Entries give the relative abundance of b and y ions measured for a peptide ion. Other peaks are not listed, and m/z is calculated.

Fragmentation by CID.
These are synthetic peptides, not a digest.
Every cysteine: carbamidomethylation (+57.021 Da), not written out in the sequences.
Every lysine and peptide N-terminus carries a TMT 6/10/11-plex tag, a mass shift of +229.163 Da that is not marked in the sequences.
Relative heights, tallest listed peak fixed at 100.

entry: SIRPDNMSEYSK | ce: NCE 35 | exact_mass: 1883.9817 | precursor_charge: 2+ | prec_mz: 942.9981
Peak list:
1509.720 (5)[b11] 1455.710 (2)[y10] 1422.688 (4)[b10] 1299.609 (15)[y9] 1259.625 (11)[b9]
1202.556 (1)[y8] 1130.583 (2)[b8] 1087.529 (77)[y7] 1043.551 (3)[b7] 973.486 (5)[y6]
912.510 (22)[b6] 842.446 (10)[y5] 798.467 (100)[b5] 784.901 (6)[y11 2+] 755.414 (4)[y4]
711.848 (2)[b10 2+] 683.440 (1)[b4] 630.316 (3)[b9 2+] 626.371 (17)[y3] 586.387 (10)[b3]
544.268 (9)[y7 2+] 487.247 (2)[y6 2+] 463.308 (8)[y2] 430.286 (2)[b2] 376.276 (8)[y1]
317.202 (1)[b1]

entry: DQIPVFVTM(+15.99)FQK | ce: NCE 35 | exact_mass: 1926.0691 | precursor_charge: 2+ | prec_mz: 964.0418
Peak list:
1582.886 (6)[y11] 1551.808 (3)[b11] 1454.828 (5)[y10] 1423.749 (2)[b10] 1341.744 (85)[y9]
1276.681 (5)[b9] 1244.691 (2)[y8] 1145.623 (14)[y7] 1129.646 (7)[b8] 1028.598 (21)[b7]
998.554 (7)[y6] 929.529 (16)[b6] 899.486 (17)[y5] 798.438 (5)[y4] 791.947 (1)[y11 2+]
782.461 (21)[b5] 683.393 (8)[b4] 671.376 (2)[y9 2+] 651.403 (9)[y3] 586.340 (100)[b3]
504.334 (7)[y2] 473.256 (63)[b2] 376.276 (7)[y1] 345.197 (23)[b1]

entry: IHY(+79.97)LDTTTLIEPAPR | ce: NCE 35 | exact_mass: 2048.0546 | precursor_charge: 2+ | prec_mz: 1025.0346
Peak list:
1874.950 (8)[b14] 1777.897 (9)[b13] 1706.860 (28)[b12] 1609.808 (43)[b11] 1569.756 (7)[y13]
1480.765 (31)[b10] 1367.681 (57)[b9] 1326.726 (24)[y12] 1254.597 (8)[b8] 1213.642 (17)[y11]
1153.549 (6)[b7] 1098.615 (75)[y10] 1052.502 (6)[b6] 997.568 (48)[y9] 951.454 (86)[b5]
937.979 (25)[b14 2+] 896.520 (27)[y8] 889.452 (4)[b13 2+] 853.934 (19)[b12 2+] 836.427 (67)[b4]
805.407 (8)[b11 2+] 795.472 (39)[y7] 785.382 (3)[y13 2+] 723.343 (12)[b3] 684.344 (22)[b9 2+]
682.388 (100)[y6] 663.867 (6)[y12 2+] 627.802 (3)[b8 2+] 607.325 (1)[y11 2+] 577.278 (2)[b7 2+]
569.304 (25)[y5] 549.811 (2)[y10 2+] 499.287 (1)[y9 2+] 480.313 (15)[b2] 448.764 (6)[y8 2+]
440.262 (71)[y4] 398.240 (4)[y7 2+] 343.254 (12)[b1]

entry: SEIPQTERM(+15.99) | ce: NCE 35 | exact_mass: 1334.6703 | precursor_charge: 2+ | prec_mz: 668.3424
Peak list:
1014.531 (40)[b7] 890.440 (20)[y7] 777.356 (40)[y6] 585.819 (100)[b8 2+] 559.329 (80)[b3]
446.245 (60)[b2]

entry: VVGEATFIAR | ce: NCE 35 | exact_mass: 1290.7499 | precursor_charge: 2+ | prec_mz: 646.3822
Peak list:
1117.646 (23)[b9] 1046.608 (17)[b8] 963.526 (57)[y9] 933.524 (30)[b7] 864.457 (35)[y8]
807.436 (5)[y7] 786.456 (11)[b6] 685.408 (11)[b5] 678.393 (26)[y6] 614.371 (100)[b4]
607.356 (19)[y5] 506.309 (4)[y4] 485.328 (8)[b3] 482.267 (2)[y9 2+] 432.732 (2)[y8 2+]
428.307 (22)[b2] 359.240 (15)[y3] 339.700 (2)[y6 2+] 329.239 (37)[b1] 246.156 (1)[y2]

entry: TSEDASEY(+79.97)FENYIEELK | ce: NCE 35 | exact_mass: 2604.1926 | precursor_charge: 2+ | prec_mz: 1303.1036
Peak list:
1987.805 (14)[b14] 1943.888 (42)[y13] 1872.851 (27)[y12] 1858.762 (14)[b13] 1785.819 (7)[y11]
1745.678 (12)[b12] 1656.776 (19)[y10] 1582.615 (16)[b11] 1468.572 (21)[b10] 1413.746 (33)[y9]
1339.529 (12)[b9] 1266.678 (47)[y8] 1192.461 (28)[b8] 1137.635 (62)[y7] 1094.482 (14)[y15 2+]
1029.961 (15)[y14 2+] 1023.592 (38)[y6] 972.448 (8)[y13 2+] 949.431 (28)[b7] 893.413 (4)[y11 2+]
860.529 (30)[y5] 828.892 (6)[y10 2+] 820.389 (19)[b6] 747.445 (34)[y4] 733.357 (31)[b5]
707.377 (3)[y9 2+] 662.319 (100)[b4] 633.843 (2)[y8 2+] 618.402 (25)[y3] 547.292 (15)[b3]
489.360 (22)[y2] 418.250 (3)[b2] 376.276 (32)[y1]